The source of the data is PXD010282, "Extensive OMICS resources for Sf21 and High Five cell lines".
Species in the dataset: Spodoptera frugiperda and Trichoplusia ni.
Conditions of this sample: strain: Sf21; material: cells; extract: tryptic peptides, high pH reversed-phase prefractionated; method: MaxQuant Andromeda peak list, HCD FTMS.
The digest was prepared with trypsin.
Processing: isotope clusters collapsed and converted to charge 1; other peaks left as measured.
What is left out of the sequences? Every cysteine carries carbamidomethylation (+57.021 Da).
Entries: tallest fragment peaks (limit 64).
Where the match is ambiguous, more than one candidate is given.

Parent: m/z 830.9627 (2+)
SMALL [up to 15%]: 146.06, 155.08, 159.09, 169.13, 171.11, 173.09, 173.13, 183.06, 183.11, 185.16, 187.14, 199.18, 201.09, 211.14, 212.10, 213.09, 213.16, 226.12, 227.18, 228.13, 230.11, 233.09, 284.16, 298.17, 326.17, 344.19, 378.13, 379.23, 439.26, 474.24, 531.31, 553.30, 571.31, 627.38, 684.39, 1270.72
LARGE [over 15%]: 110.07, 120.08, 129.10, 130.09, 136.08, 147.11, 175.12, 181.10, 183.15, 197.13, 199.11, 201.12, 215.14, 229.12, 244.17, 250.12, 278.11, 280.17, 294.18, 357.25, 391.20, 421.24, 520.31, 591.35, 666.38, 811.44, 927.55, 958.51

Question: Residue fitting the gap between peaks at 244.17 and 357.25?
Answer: The separation is 113.08, consistent with leucine or isoleucine (L/I) at residue mass 113.08.

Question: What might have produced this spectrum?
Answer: NYITELPVSLSSLPK (almost certain)

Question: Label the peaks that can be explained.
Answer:
* 129.10 = y1-H2O
* 130.09 = y1-NH3
* 136.08 = imm Y
* 147.11 = y1
* 244.17 = y2
* 250.12 = a2
* 278.11 = b2
* 280.17 = internal-SLP-H2O
* 284.16 = internal-PVS
* 298.17 = internal-SLP
* 357.25 = y3
* 391.20 = b3
* 474.24 = b4-H2O
* 531.31 = y5
* 571.31 = internal-PVSLSS
* 927.55 = y9
* 1270.72 = y12